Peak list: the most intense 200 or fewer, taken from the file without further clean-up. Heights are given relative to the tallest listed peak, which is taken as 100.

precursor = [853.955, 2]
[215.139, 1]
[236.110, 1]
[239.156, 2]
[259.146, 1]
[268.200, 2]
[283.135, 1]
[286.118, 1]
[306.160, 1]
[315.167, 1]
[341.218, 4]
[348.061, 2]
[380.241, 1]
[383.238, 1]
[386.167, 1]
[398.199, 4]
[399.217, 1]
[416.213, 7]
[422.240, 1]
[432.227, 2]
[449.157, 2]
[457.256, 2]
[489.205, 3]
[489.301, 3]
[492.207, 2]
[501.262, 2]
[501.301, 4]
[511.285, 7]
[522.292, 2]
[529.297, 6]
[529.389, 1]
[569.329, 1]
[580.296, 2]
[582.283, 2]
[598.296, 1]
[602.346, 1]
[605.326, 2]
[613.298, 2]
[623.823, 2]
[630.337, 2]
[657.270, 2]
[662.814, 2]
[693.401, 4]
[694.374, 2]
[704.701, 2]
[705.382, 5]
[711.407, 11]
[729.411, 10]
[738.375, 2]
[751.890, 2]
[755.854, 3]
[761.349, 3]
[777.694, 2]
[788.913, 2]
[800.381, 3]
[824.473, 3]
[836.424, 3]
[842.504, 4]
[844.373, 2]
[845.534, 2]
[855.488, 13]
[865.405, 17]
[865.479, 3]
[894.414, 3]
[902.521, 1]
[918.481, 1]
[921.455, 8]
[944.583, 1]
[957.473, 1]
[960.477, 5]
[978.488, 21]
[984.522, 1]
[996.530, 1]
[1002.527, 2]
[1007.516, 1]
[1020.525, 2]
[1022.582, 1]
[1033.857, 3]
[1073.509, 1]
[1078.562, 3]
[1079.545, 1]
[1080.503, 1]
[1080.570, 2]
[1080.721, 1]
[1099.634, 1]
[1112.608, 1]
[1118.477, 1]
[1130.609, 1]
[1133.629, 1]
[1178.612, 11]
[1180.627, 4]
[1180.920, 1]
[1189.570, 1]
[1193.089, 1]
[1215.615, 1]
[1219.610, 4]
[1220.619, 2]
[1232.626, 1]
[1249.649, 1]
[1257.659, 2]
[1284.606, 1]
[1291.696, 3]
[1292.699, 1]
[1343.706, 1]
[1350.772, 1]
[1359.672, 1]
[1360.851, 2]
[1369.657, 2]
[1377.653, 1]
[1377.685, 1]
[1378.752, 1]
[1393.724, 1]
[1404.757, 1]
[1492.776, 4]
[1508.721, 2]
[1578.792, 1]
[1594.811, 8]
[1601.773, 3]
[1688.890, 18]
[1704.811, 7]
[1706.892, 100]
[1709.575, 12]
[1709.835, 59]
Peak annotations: 489.301 is y3+, 705.382 is y5+, 865.405 is y6+, 978.488 is y7+, 1178.612 is y9+, 1291.696 is y10+, 1492.776 is y12+, 215.139 is b2+, 416.213 is b4+, 529.297 is b5+, 630.337 is b6+, 729.411 is b7+, 842.504 is b8+, 1002.527 is b9+, 960.477 is y7-H2O+, 738.375 is y12-NH3++, 398.199 is b4-H2O+, 511.285 is b5-H2O+, 711.407 is b7-H2O+, 824.473 is b8-H2O+, 984.522 is b9-H2O+, 501.301 is a5+, 602.346 is a6+, 1706.892 is parent+, 315.167 is int. NSL, 1292.699 is y10+ 13C
Assignment: ITNSLTVLC(cam)SEK(hib)QK (confidence 0.70) or ITNSLTVLC(cam)SEKQK(hib) (confidence 0.20)
The peaks do not settle the modification site.
Measured neutral mass: 1705.895 Da

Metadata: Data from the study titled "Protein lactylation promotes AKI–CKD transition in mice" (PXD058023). Sample species: Mus musculus. The sample: material: kidney. Digestion of the proteins employed trypsin. Instrument for these spectra: timsTOF Pro. Note that fragments of known charge are reported as if singly charged.